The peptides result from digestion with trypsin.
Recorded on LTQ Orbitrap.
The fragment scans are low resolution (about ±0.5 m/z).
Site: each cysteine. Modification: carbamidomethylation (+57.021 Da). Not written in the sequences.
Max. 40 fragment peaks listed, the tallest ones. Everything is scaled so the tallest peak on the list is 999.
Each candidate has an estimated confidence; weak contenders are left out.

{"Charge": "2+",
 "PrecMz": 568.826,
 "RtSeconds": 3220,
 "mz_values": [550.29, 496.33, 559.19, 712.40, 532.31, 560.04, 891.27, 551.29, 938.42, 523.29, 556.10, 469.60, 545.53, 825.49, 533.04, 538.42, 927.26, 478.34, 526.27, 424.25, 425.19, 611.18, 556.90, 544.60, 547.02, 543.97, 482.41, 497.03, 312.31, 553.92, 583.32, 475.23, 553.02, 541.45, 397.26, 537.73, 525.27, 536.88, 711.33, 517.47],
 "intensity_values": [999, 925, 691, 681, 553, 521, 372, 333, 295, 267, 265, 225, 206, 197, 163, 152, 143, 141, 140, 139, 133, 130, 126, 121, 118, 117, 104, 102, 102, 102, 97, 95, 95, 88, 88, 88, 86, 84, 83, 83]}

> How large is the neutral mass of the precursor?
1135.637 Da, obtained as 2 × (m/z − 1.00728).

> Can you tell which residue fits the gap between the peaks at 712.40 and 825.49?
Observed difference: 113.09. Matching residue: leucine or isoleucine (L/I). Residue mass: 113.08.

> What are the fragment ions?
526.27: y5
712.40: y7
825.49: y8
938.42: y9
312.31: b3
482.41: b5
611.18: b6
927.26: b9
397.26: a4

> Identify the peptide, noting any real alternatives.
VVLLGEGCVGK(+6)
Confidence: 99%

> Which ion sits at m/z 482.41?
Peak at m/z 482.41, assigned b5: the first 5 residues (VVLLG), charge 1+.